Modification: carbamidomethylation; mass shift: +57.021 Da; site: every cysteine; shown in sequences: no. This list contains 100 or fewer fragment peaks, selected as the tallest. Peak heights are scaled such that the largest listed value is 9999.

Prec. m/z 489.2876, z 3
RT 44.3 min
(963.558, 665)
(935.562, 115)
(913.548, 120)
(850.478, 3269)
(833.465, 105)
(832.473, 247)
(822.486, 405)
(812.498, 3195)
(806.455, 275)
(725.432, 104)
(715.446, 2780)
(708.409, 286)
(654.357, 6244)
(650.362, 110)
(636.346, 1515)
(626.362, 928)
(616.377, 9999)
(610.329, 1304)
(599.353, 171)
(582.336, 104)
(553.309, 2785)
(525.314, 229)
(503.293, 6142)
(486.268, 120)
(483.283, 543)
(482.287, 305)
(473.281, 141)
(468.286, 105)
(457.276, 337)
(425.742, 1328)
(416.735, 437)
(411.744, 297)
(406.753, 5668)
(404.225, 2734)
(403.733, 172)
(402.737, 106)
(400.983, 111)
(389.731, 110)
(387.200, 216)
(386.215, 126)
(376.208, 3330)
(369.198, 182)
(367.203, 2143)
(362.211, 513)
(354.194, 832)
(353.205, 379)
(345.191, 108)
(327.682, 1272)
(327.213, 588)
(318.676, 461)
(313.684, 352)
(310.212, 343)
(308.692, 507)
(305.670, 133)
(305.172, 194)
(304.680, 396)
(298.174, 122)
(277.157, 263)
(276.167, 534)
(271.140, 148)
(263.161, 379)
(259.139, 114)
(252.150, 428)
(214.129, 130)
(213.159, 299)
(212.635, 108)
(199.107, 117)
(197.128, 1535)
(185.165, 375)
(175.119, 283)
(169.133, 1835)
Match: GRLPETPVIVQTR - near certain, 99%
PTMs: none; Chemical formula: C64H112N20O19; Calculated monoisotopic mass: 1464.8413 Da; Explained intensity: 91%; Precursor neutral mass: 1464.841 Da; Residues whose order the peaks leave open: G1-R2
Peak identities:
  169.133 int PV-CO
  175.119 y1
  185.165 int VI-CO
  197.128 int PV
  199.107 int TP
  212.635 b4(2+)
  213.159 int VI
  214.129 b2
  252.150 y4(2+)
  259.139 y2-NH3
  276.167 y2
  277.157 b5(2+)
  298.174 int TPV
  308.692 y5(2+)
  310.212 int PVI
  318.676 b6-H2O(2+)
  327.213 b3
  327.682 b6(2+)
  367.203 b7-H2O(2+)
  376.208 b7(2+)
  386.215 y3-H2O
  387.200 y3-NH3
  404.225 y3
  406.753 y7(2+)
  416.735 b8-H2O(2+)
  425.742 b8(2+)
  457.276 y8(2+)
  473.281 b9-H2O(2+)
  482.287 b9(2+)
  483.283 p-H2O(3+)
  486.268 y4-NH3
  503.293 y4
  525.314 a5
  553.309 b5
  599.353 y5-NH3
  616.377 y5
  626.362 a6
  636.346 b6-H2O
  654.357 b6
  715.446 y6
  812.498 y7
  822.486 a8
  832.473 b8-H2O
  850.478 b8
  913.548 y8
  935.562 a9
  963.558 b9

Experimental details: Origin (species): Schizosaccharomyces pombe. Sample details: strain: h- cwf28-TAP::KanMX4; genotype: Cwf28 C-terminally TAP-tagged; material: tandem affinity purification eluate from cells; treatment: bait: Cwf28-TAP; medium: YE + 5S, 32 °C; extract: tandem affinity purification, tryptic digest. The protease used was trypsin. Spectra were recorded on LTQ Orbitrap Elite using HCD fragmentation.